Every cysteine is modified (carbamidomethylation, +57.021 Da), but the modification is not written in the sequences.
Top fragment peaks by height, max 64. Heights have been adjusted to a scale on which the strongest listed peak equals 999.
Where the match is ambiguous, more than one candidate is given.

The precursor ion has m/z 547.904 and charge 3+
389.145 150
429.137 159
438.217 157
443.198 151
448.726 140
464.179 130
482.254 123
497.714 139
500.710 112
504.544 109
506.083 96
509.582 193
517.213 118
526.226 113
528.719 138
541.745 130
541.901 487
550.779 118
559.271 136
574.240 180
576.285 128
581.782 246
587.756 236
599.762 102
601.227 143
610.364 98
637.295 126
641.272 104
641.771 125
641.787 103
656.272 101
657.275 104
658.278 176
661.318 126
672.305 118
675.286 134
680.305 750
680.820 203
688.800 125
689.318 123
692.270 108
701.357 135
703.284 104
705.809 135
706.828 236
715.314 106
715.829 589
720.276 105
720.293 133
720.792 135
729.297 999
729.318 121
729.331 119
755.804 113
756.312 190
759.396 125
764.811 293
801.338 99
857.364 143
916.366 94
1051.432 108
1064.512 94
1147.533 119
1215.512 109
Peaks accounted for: 443.198 (int(FGHT)), 448.726 (y8-H3PO4++), 497.714 (y8++), 517.213 (y9-H2O++), 526.226 (y9++), 541.745 (b11-H2O++), 541.901 (precursor-H2O+++), 550.779 (y10-H3PO4++), 559.271 (y5-H3PO4+), 599.762 (y10++), 657.275 (y11++), 680.305 (y13-H3PO4++), 715.829 (y14-H3PO4++), 720.293 (y13-H2O++), 720.792 (y13-NH3++), 729.297 (y13++), 755.804 (y14-H2O++), 756.312 (y6+), 759.396 (y7-H3PO4+), 764.811 (y14++), 857.364 (y7+), 1051.432 (y9+)
Best match: LASGDFGHTVDS[Phospho]VEK - 95%
Mods: phosphorylation on S12; Formula: C67H105N18O28P; Calculated monoisotopic mass: 1640.7083 Da; Backbone bonds with an ion: 8 of 14; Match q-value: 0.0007; Measured neutral mass: 1640.690 Da; Cleavage: one end was not made by the enzyme; Order not fixed by the main ion series: S3-G4, V10-K15

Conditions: Sample species: Homo sapiens. Enzyme: trypsin. The experiment used autoflex as its mass spectrometer.